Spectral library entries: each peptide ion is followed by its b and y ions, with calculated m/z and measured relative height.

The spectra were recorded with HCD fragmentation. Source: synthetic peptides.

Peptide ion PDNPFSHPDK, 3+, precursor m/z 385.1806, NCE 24
#1 pic 147.113 / 500 (y1)
#2 pic 213.087 / 447 (b2)
#3 pic 248.629 / 108 (y4^2)
#4 pic 262.140 / 97 (y2)
#5 pic 327.130 / 468 (b3)
#6 pic 359.193 / 999 (y3)
#7 pic 398.175 / 176 (b7^2)
#8 pic 414.206 / 826 (y7^2)
#9 pic 424.183 / 264 (b4)
#10 pic 471.227 / 307 (y8^2)
#11 pic 496.251 / 145 (y4)
#12 pic 528.741 / 453 (y9^2)
#13 pic 571.251 / 114 (b5)
#14 pic 583.283 / 465 (y5)
#15 pic 658.283 / 138 (b6)
#16 pic 730.352 / 225 (y6)
#17 pic 827.405 / 410 (y7)

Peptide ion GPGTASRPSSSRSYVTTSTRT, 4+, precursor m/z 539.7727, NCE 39
#1 pic 120.066 / 87 (y1)
#2 pic 155.081 / 212 (b2)
#3 pic 212.103 / 95 (b3)
#4 pic 276.167 / 12 (y2)
#5 pic 313.151 / 12 (b4)
#6 pic 377.214 / 16 (y3)
#7 pic 384.188 / 6 (b5)
#8 pic 410.206 / 6 (b13^3)
#9 pic 464.246 / 65 (y4)
#10 pic 510.590 / 6 (y14^3)
#11 pic 531.266 / 26 (b16^3)
#12 pic 562.624 / 14 (y15^3)
#13 pic 565.294 / 101 (y5)
#14 pic 586.307 / 14 (y10^2)
#15 pic 591.634 / 61 (y16^3)
#16 pic 615.313 / 251 (y17^3)
#17 pic 627.321 / 8 (b7)
#18 pic 648.996 / 171 (y18^3)
#19 pic 666.342 / 142 (y6)
#20 pic 668.003 / 999 (y19^3)
#21 pic 673.339 / 25 (y12^2)
#22 pic 696.337 / 41 (b14^2)
#23 pic 700.354 / 25 (y20^3)
#24 pic 716.855 / 24 (y13^2)
#25 pic 724.374 / 14 (b8)
#26 pic 765.381 / 245 (y14^2)
#27 pic 928.473 / 24 (y8)
#28 pic 1015.505 / 36 (y9)

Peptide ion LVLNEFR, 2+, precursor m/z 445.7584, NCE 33
#1 pic 175.119 / 202 (y1)
#2 pic 213.160 / 229 (b2)
#3 pic 322.187 / 189 (y2)
#4 pic 451.230 / 102 (y3)
#5 pic 565.273 / 246 (y4)
#6 pic 678.357 / 999 (y5)
#7 pic 777.425 / 188 (y6)

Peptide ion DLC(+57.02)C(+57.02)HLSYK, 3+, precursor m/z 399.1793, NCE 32
#1 pic 147.113 / 999 (y1)
#2 pic 229.118 / 134 (b2)
#3 pic 310.176 / 373 (y2)
#4 pic 324.179 / 143 (y5^2)
#5 pic 397.208 / 671 (y3)
#6 pic 404.195 / 310 (y6^2)
#7 pic 484.210 / 603 (y7^2)
#8 pic 510.292 / 436 (y4)
#9 pic 540.752 / 20 (y8^2)
#10 pic 647.351 / 371 (y5)
#11 pic 807.382 / 120 (y6)
#12 pic 967.412 / 29 (y7)

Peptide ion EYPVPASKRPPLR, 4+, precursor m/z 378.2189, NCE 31
#1 pic 175.119 / 119 (y1)
#2 pic 288.203 / 9 (y2)
#3 pic 293.113 / 6 (b2)
#4 pic 319.708 / 7 (y5^2)
#5 pic 341.214 / 204 (y9^3)
#6 pic 374.237 / 7 (y10^3)
#7 pic 383.756 / 15 (y6^2)
#8 pic 385.256 / 6 (y3)
#9 pic 406.587 / 4 (y11^3)
#10 pic 408.224 / 25 (b11^3)
#11 pic 427.272 / 83 (y7^2)
#12 pic 462.791 / 114 (y8^2)
#13 pic 482.309 / 54 (y4)
#14 pic 511.317 / 999 (y9^2)
#15 pic 560.851 / 61 (y10^2)
#16 pic 609.378 / 8 (y11^2)
#17 pic 924.574 / 4 (y8)

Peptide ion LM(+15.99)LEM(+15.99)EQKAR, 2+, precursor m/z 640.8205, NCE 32
#1 pic 175.119 / 269 (y1)
#2 pic 246.156 / 248 (y2)
#3 pic 261.127 / 999 (b2)
#4 pic 374.211 / 178 (b3)
#5 pic 374.251 / 147 (y3)
#6 pic 389.697 / 73 (y6^2)
#7 pic 454.219 / 100 (y7^2)
#8 pic 502.310 / 257 (y4)
#9 pic 503.253 / 72 (b4)
#10 pic 510.761 / 450 (y8^2)
#11 pic 584.278 / 409 (y9^2)
#12 pic 631.352 / 333 (y5)
#13 pic 778.388 / 443 (y6)
#14 pic 907.430 / 522 (y7)
#15 pic 1020.514 / 938 (y8)
#16 pic 1106.522 / 19 (b9)
#17 pic 1167.550 / 26 (y9)